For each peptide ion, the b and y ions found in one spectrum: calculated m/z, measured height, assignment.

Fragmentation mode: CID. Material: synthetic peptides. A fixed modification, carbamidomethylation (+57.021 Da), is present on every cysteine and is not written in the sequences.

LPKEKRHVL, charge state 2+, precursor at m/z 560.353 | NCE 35
211.144 2 b2
339.239 4 b3
368.229 9 y3
391.238 1 y6 2+
445.272 8 b7 2+
455.285 57 y7 2+
468.282 5 b4
494.806 93 b8 2+
503.811 100 y8 2+
524.330 11 y4
596.377 8 b5
652.425 13 y5
752.478 5 b6
781.468 20 y6
889.537 1 b7
909.563 10 y7
1006.616 2 y8

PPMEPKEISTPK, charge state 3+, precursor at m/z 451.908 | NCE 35
147.113 3 y1
195.113 6 b2
244.166 23 y2
326.153 11 b3
337.690 4 y6 2+
340.675 7 b6 2+
345.213 6 y3
401.737 8 y7 2+
405.197 16 b7 2+
432.245 52 y4
455.196 13 b4
461.739 8 b8 2+
505.255 4 b9 2+
514.785 2 y9 2+
545.329 36 y5
552.249 10 b5
555.779 4 b10 2+
580.305 12 y10 2+
604.305 6 b11 2+
628.831 100 y11 2+
674.372 65 y6
680.344 21 b6
802.467 7 y7
809.386 2 b7
899.520 7 y8
1028.562 1 y9

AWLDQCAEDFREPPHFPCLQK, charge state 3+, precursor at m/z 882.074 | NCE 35
258.124 4 b2
371.208 4 b3
396.707 1 y6 2+
465.237 2 y7 2+
486.235 3 b4
513.763 2 y8 2+
548.286 2 y4
562.289 16 y9 2+
614.293 3 b5
626.811 4 y10 2+
645.339 12 y5
696.804 3 b11 2+
704.861 5 y11 2+
761.325 4 b12 2+
774.324 7 b6
778.396 30 y12 2+
792.407 10 y6
809.851 5 b13 2+
835.909 15 y13 2+
845.361 6 b7
858.378 16 b14 2+
900.430 7 y14 2+
926.907 9 b15 2+
929.466 4 y7
935.949 17 y15 2+
974.404 3 b8
1000.441 11 b16 2+
1015.964 29 y16 2+
1026.519 5 y8
1048.968 2 b17 2+
1079.994 26 y17 2+
1089.431 7 b9
1123.572 13 y9
1128.983 9 b18 2+
1137.507 77 y18 2+
1185.525 11 b19 2+
1194.049 100 y19 2+
1236.499 3 b10
1249.554 11 b20 2+
1252.614 2 y10
1408.715 1 y11
1521.643 8 b12
1555.784 2 y12

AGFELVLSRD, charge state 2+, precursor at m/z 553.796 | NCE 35
276.134 2 b3
290.146 10 y2
377.178 33 y3
405.177 5 b4
487.277 100 b9 2+
490.262 39 y4
518.261 15 b5
589.330 29 y5
617.329 21 b6
702.414 13 y6
730.413 26 b7
817.445 7 b8
831.457 4 y7
973.547 5 b9

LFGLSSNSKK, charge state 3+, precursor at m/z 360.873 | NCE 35
261.160 12 b2
325.677 2 y6 2+
382.219 1 y7 2+
410.730 100 y8 2+
484.264 24 y9 2+
650.347 1 y6

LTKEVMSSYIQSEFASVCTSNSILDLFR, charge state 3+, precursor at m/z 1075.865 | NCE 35
322.187 7 y2
343.234 1 b3
435.271 17 y3
472.277 3 b4
532.790 2 y9 2+
550.298 29 y4
571.345 7 b5
576.802 1 b10 2+
583.314 2 y10 2+
640.831 2 b11 2+
663.382 40 y5
684.347 3 b12 2+
702.385 10 b6
712.864 4 y12 2+
748.869 3 b13 2+
756.380 4 y13 2+
776.466 16 y6
789.417 8 b7
791.898 4 y14 2+
822.403 4 b14 2+
857.921 5 b15 2+
863.499 25 y7
865.433 11 y15 2+
876.450 12 b8
901.438 5 b16 2+
929.954 2 y16 2+
950.972 22 b17 2+
973.470 10 y17 2+
977.541 28 y8
1030.987 5 b18 2+
1037.499 7 y18 2+
1039.513 22 b9
1064.573 28 y9
1081.511 1 b19 2+
1094.041 2 y19 2+
1125.027 4 b20 2+
1152.597 18 b10
1165.621 35 y10
1175.573 4 y20 2+
1182.048 7 b21 2+
1219.089 7 y21 2+
1225.564 4 b22 2+
1262.605 9 y22 2+
1280.656 12 b11
1282.106 18 b23 2+
1325.652 100 y11
1338.648 12 b24 2+
1367.688 5 b12
1377.659 3 y24 2+
1396.162 5 b25 2+
1424.720 17 y12
1442.181 4 y25 2+
1452.704 10 b26 2+
1496.730 10 b13
1506.228 1 y26 2+
1511.752 25 y13
1526.238 4 b27 2+
1556.752 2 y27 2+
1582.789 8 y14
1643.799 5 b14
1714.836 5 b15
1729.858 2 y15
1801.868 3 b16
1900.936 4 b17

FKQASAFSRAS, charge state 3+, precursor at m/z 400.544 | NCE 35
177.087 1 y2
210.614 3 y4 2+
238.137 1 b4 2+
276.171 5 b2
281.653 16 b5 2+
284.148 100 y5 2+
317.171 37 b6 2+
319.666 18 y6 2+
333.188 11 y3
363.182 7 y7 2+
390.706 33 b7 2+
420.220 99 y4
434.222 6 b8 2+
462.730 6 y9 2+
475.266 8 b4
512.272 6 b9 2+
526.778 15 y10 2+
547.791 14 b10 2+
562.298 16 b5
567.289 86 y5
633.336 42 b6
638.326 22 y6

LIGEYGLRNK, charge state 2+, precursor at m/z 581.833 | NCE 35
227.175 11 b2
261.156 4 y2
284.197 5 b3
375.716 10 y6 2+
413.239 7 b4
417.257 9 y3
440.238 3 y7 2+
451.758 1 b8 2+
468.749 100 y8 2+
508.780 2 b9 2+
525.291 37 y9 2+
530.341 9 y4
587.362 17 y5
633.324 2 b6
746.408 1 b7
750.426 43 y6
879.468 5 y7
902.509 8 b8
936.490 72 y8
1016.552 5 b9
1049.574 2 y9

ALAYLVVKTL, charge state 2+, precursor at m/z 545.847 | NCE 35
185.128 6 b2
233.150 62 y2
256.166 7 b3
361.245 22 y3
418.268 2 y7 2+
419.229 11 b4
429.776 20 b8 2+
453.787 4 y8 2+
460.313 21 y4
480.300 30 b9 2+
510.329 10 y9 2+
532.313 20 b5
559.381 22 y5
631.381 32 b6
672.465 21 y6
730.450 64 b7
835.529 13 y7
858.545 100 b8
906.566 13 y8
959.592 31 b9

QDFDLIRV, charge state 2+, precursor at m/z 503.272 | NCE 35
244.093 10 b2
274.187 100 y2
381.729 10 y6 2+
387.271 72 y3
391.161 6 b3
444.732 34 b7 2+
615.382 27 y5
619.272 3 b5
732.356 6 b6
762.451 29 y6
877.478 3 y7
888.457 2 b7

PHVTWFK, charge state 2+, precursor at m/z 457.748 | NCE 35
147.113 4 y1
235.119 75 b2
294.181 7 y2
334.187 10 b3
409.221 94 y6 2+
435.235 4 b4
480.261 5 y3
581.308 30 y4
621.314 3 b5
680.377 100 y5
768.383 13 b6
817.436 11 y6